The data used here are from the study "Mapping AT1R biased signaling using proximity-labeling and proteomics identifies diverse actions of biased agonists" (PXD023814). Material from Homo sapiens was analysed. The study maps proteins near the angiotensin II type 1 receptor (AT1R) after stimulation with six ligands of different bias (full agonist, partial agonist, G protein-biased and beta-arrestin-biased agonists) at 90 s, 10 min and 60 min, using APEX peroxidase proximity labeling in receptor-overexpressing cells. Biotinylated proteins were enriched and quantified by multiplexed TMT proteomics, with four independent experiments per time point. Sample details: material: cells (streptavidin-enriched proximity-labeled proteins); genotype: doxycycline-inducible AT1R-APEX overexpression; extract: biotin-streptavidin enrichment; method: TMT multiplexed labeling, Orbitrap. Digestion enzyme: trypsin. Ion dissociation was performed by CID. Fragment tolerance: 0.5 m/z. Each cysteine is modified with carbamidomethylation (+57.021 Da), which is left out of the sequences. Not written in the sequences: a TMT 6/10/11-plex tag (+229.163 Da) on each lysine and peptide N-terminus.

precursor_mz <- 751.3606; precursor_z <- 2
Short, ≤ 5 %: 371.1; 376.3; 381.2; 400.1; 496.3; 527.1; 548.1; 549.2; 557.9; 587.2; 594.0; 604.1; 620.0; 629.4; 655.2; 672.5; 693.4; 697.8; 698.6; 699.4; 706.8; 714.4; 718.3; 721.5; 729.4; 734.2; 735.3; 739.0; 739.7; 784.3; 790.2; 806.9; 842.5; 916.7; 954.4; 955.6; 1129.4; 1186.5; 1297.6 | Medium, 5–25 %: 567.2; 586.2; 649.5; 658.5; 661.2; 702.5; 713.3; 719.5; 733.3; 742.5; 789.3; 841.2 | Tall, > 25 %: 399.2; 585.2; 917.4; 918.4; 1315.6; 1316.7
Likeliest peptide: CGTLGAQPDGEPA
Confidence: 99%
Other possibilities: -
PTMs: only the fixed ones | Elemental formula: C59[13C]4H101N16[15N]O23S | Intensity explained: 76% | Cleavages seen: 7 of 12 | Protein match: Insulin receptor substrate 4 (IRS4, O14654) | Location: 206-218 | Taxon: Homo sapiens | Measured neutral mass: 1500.707 Da | Termini: one end was not made by the enzyme
Ions assigned: 585.2 = y(6), 713.3 = y(7), 841.2 = y(9), 954.4 = y(10), 548.1 = b(3), 661.2 = b(4), 718.3 = b(5), 789.3 = b(6), 917.4 = b(7), 1129.4 = b(9), 1315.6 = b(11), 567.2 = y(6)-H2O, 742.5 = precursor-H2O²⁺, 549.2 = b(3)+i, 586.2 = y(6)+i, 714.4 = y(7)+i, 790.2 = b(6)+i, 918.4 = b(7)+i, 1316.7 = b(11)+i